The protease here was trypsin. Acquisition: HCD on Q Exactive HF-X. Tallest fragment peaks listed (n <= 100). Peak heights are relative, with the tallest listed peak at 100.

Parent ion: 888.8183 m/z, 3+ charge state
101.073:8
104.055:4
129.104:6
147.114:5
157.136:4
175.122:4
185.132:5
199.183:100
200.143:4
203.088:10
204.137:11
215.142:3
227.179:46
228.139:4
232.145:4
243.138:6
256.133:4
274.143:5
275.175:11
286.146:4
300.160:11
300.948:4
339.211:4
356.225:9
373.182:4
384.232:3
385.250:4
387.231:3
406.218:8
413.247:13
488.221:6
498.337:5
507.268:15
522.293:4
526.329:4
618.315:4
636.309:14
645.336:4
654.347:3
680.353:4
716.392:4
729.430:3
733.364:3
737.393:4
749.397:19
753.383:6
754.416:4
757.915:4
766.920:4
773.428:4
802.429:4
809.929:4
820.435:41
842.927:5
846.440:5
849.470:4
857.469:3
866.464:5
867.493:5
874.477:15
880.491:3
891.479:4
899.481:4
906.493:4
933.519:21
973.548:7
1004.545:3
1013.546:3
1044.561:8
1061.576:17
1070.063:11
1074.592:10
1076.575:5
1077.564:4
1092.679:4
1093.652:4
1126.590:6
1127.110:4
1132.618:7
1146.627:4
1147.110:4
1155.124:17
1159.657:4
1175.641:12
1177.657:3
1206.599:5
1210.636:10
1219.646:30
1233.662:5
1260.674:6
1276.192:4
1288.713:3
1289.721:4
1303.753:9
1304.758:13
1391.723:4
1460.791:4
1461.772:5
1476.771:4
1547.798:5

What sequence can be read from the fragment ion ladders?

Precursor m/z 888.8183 at 3+ works out to 2663.433 Da neutral mass.

y ladder, read from the C-terminal end, beginning with water plus a proton (19.018):
y1 147.114: +128.096 = K
y2 204.137: +57.023 = G
y3 275.175: +71.038 = A
y4 406.218: +131.043 = M
y5 507.268: +101.050 = T
y6 636.309: +129.041 = E
y7 749.397: +113.088 = L/I
y8 820.435: +71.038 = A
y9 933.519: +113.084 = L/I
y10 1061.576: +128.057 = Q
y11 1132.618: +71.042 = A
y12 1233.662: +101.044 = T
y 1547.798: +314.136 = a gap (could be Q + W, in either order)
The whole peptide (MH+) lies 1116.64 above the last y ion, matching an unread stretch

b ladder, read from the N-terminal end, beginning with a proton (1.007):
b2 227.179: +226.172 = possibly L/I + L/I
b3 356.225: +129.046 = E
b4 413.247: +57.022 = G
b5 526.329: +113.082 = L/I
b 867.493: +341.164 = an unread stretch

Across the two ladders, b 867.493 to the complement of y 1547.798: 250.16 = a gap (could be H + L/I, in either order)

Together the steps give <226.172>EGL<341.164><250.16><314.136>TAQLALETMAGK, with each open stretch written as its mass. Any L could be I.

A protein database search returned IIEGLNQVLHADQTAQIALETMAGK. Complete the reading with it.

The gap of 226.172 is II, calculated 226.168.
The gap of 341.164 is NQV, calculated 341.170.
The gap of 250.16 is LH, calculated 250.143.
The gap of 314.136 is ADQ, calculated 314.123.
Calculated mass 2663.395 Da; observed 2663.433 Da.

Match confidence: 99%
Fragment annotation:
- Imm-Q, 101.073
- Imm-M, 104.055
- y1-H2O, 129.104
- y1, 147.114
- internal IA-CO, 157.136
- internal IA, 185.132
- a2, 199.183
- internal LN-CO, 200.143
- y2, 204.137
- internal IE-CO, 215.142
- b2, 227.179
- internal LN, 228.139
- internal IE, 243.138
- y3, 275.175
- internal IEG, 300.160
- b3, 356.225
- internal AQIA, 384.232
- a4, 385.250
- y4, 406.218
- b4, 413.247
- a5, 498.337
- y5, 507.268
- y10-H2O^2, 522.293
- b5, 526.329
- y6, 636.309
- b13^2, 716.392
- y7, 749.397
- b14-H2O^2, 757.915
- b14^2, 766.920
- b15^2, 802.429
- y8, 820.435
- y16^2, 842.927
- b16-H2O^2, 857.469
- b16^2, 866.464
- b8, 867.493
- y17^2, 899.481
- y9, 933.519
- y10-NH3, 1044.561
- y10, 1061.576
- y20^2, 1070.063
- y21^2, 1126.590
- y11, 1132.618
- y22^2, 1155.124
- y23-H2O^2, 1210.636
- y23^2, 1219.646
- y12, 1233.662
- y24^2, 1276.192
- y14, 1476.771
- y15, 1547.798
Further peaks fit a co-eluting peptide: MALGDLTTVTEDLQIR, charge 2, m/z 888.48; its peaks: y1 175.122, b2 203.088, b5 488.221, y6 773.428, y7 874.477, y8 973.548, y9 1074.592, y10 1175.641